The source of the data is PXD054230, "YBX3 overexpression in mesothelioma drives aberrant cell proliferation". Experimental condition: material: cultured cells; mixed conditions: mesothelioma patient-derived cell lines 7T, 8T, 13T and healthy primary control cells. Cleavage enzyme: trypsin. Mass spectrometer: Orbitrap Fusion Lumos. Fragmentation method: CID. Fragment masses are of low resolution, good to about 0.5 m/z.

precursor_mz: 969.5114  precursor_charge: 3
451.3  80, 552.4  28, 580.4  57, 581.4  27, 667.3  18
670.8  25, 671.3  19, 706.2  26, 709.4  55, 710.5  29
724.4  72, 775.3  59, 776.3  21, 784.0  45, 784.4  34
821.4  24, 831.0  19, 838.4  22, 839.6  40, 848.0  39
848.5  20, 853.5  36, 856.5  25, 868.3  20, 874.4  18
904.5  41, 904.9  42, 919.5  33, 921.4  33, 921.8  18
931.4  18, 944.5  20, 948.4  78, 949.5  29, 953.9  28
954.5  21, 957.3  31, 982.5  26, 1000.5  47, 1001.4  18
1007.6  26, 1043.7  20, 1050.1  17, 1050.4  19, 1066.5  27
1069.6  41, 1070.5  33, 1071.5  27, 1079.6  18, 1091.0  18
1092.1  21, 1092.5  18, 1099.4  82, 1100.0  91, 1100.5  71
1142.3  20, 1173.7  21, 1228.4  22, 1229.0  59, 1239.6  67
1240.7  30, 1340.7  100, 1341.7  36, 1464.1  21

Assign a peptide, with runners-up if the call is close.
[TMTpro]-DGNDYSLGLTPTGVLVFEGDTK[TMTpro]
P(correct): 0.99
Other candidates: none

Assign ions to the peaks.
451.3 [y1], 552.4 [y2], 667.3 [y3], 706.2 [b4], 724.4 [y4], 784.0 [y12²⁺], 848.0 [b14²⁺], 853.5 [y5], 904.9 [b15²⁺], 919.5 [y15²⁺], 953.9 [b16²⁺], 982.5 [y6-H2O], 1000.5 [y6], 1001.4 [y6 13C], 1069.6 [b7], 1070.5 [b7 13C], 1092.1 [b18²⁺ or y18-H2O²⁺], 1099.4 [y7], 1229.0 [b21²⁺], 1239.6 [b9], 1240.7 [b9 13C], 1340.7 [b10], 1341.7 [b10 13C]

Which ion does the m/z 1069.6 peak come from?
It is b7 at m/z 1069.6: the first 7 residues (DGNDYSL), charge 1+.

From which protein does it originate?
Band 4.1-like protein 5 (EPB41L5, Q9HCM4), residues 241 to 262.

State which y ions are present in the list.
y1, y2, y3, y4, y5, y6, y7, y12 and y15.